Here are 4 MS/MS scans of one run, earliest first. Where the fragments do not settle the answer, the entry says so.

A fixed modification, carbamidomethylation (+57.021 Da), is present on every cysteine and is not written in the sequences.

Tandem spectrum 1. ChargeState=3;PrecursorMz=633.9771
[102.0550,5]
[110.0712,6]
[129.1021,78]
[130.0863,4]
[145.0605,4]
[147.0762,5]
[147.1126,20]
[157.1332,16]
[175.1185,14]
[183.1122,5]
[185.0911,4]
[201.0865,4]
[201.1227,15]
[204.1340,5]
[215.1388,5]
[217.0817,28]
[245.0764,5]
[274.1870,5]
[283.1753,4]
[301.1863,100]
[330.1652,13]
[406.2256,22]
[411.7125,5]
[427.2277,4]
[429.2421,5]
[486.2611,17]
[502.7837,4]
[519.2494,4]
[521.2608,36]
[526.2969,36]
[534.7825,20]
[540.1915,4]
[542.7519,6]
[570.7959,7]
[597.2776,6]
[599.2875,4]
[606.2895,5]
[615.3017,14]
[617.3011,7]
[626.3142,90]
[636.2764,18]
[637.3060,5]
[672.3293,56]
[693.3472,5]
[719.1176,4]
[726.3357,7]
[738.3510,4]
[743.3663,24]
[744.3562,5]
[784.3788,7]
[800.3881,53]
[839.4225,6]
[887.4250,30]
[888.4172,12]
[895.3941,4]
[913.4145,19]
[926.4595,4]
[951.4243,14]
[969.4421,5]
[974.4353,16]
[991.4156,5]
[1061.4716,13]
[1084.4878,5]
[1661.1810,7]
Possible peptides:
#1 PSKNQGGGLSSSGAGEGQGPK: 0.98
Explained peaks:
immonium E	102.0550
y_1-18	129.1021
y_1-17	130.0863
y_1	147.1126
b_2	185.0911
y_3-18	283.1753
y_3	301.1863
b_9-17^2	411.7125
b_4	427.2277
y_4	429.2421
y_5	486.2611
b_14-17^2	606.2895
y_6	615.3017
y_7	672.3293
y_8-17	726.3357
y_8	743.3663
y_9	800.3881
b_9	839.4225
y_10	887.4250
b_10	926.4595
y_11	974.4353
y_12	1061.4716

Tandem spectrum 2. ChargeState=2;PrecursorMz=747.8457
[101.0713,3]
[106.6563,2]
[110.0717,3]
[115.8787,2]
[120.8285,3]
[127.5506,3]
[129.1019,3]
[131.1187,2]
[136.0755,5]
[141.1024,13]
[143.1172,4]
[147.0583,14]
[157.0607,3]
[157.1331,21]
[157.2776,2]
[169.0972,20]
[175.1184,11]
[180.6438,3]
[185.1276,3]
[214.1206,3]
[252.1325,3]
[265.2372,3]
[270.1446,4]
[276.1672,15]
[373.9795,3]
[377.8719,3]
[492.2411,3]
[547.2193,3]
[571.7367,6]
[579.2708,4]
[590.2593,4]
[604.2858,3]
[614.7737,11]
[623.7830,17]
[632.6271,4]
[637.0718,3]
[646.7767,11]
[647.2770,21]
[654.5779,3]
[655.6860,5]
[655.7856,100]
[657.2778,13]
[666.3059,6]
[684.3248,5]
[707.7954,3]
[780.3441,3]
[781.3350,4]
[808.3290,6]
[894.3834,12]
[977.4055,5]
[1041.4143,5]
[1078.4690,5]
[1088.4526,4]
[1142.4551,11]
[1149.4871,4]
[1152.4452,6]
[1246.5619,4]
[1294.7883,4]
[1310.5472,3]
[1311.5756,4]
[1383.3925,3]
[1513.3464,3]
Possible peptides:
#1 ALPATM(+15.99)NNSSSETR: 0.99
Explained peaks:
int PA-28	141.1024
a_2	157.1331
int PA	169.0972
y_1	175.1184
b_2	185.1276
int PAT-18	252.1325
int PAT	270.1446
y_2	276.1672
y_4	492.2411
y_10^2	571.7367
y_5	579.2708
y_12-64^2	623.7830
y_12-18^2	646.7767
y_12-17^2	647.2770
y_12^2	655.7856
y_6	666.3059
y_7	780.3441
y_8	894.3834
y_9	1041.4143
y_10-64	1078.4690
y_10	1142.4551
y_12-64	1246.5619
y_12	1310.5472

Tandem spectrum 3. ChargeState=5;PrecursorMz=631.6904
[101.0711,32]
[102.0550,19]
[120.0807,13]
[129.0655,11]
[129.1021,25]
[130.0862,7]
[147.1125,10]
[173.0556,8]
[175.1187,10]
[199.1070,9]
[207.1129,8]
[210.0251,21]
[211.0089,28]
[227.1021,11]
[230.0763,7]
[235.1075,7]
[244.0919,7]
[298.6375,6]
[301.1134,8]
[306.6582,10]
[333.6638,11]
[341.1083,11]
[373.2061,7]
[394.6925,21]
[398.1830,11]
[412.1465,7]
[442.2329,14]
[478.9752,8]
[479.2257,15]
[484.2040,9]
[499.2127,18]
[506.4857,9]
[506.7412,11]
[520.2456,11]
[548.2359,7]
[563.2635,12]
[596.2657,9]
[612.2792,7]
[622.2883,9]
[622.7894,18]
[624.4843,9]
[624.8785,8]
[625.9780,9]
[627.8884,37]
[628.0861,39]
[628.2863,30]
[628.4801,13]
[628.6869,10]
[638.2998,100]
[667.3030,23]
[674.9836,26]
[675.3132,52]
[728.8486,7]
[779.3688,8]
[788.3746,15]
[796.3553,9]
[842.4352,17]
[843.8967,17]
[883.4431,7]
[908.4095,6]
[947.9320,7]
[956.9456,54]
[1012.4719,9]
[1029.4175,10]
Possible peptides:
#1 QGSKDPAEGDGAQPEETPRDGDKPEETQGK selected as M+1: 0.60
#2 something unlisted: 0.40
Explained peaks:
a_1	101.0711
immonium E	102.0550
int GA	129.0655
y_1-18	129.1021
y_1-17	130.0862
y_1	147.1125
int GD	173.0556
int TP	199.1070
int PE	227.1021
int GDG	230.0763
int DGA	244.0919
b_6-17^2	298.6375
int GDGA	301.1134
b_7-18^2	333.6638
y_7^2	394.6925
b_8-18^2	398.1830
b_10-18^2	484.2040
b_5-17	499.2127
b_12-18^2	548.2359
b_6-17	596.2657
precursor-18^5	627.8884
precursor-17^5	628.0861
precursor-17^5 M+1	628.2863
y_17^3	638.2998
b_7-17	667.3030
y_13^2	728.8486
y_14^2	779.3688
y_7	788.3746
b_8-17	796.3553
y_15^2	843.8967
y_16^2	908.4095
y_17-18^2	947.9320
y_17^2	956.9456
y_18-17^2	1012.4719

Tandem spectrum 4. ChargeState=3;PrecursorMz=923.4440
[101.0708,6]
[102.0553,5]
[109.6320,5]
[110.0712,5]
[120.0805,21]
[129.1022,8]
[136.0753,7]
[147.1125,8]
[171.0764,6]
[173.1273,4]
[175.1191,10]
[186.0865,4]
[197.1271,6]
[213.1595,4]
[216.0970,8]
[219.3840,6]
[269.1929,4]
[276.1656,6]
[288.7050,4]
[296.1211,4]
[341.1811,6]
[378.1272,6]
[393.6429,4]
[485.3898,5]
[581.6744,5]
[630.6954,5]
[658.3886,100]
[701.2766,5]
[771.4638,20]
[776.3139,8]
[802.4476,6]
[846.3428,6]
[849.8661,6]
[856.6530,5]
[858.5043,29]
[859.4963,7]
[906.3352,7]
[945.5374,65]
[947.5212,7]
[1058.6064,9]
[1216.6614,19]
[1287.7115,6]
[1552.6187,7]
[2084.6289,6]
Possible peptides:
#1 DDFFHDQSTATSQAGTLSSIPTALTR selected as M+1: 0.75
#2 DDFFHDQ(+0.98)STATSQAGTLSSIPTALTR: 0.10
The 1 Da shift has two readings: isotope or deamidation.
Explained peaks for the first candidate:
immonium Q	101.0708
immonium H	110.0712
immonium F	120.0805
y_1	175.1191
int QS	216.0970
y_2	276.1656
b_3	378.1272
y_6	658.3886
y_7	771.4638
b_14^2	776.3139
y_16^2	802.4476
b_16-18^2	846.3428
y_8	858.5043
y_9	945.5374
y_10	1058.6064
y_13	1287.7115

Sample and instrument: The sample material stems from Homo sapiens. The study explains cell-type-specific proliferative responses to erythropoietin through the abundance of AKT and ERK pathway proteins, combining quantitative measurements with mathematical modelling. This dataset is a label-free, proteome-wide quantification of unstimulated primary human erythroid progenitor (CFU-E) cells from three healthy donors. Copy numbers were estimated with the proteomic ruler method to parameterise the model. Sample details: strain: primary erythroid progenitor (CFU-E) cells; material: whole cell lysate; clinical group: healthy donor; treatment: unstimulated, growth factor deprived; method: label-free LC-MS/MS, Q Exactive. The peptide ions were fragmented by HCD.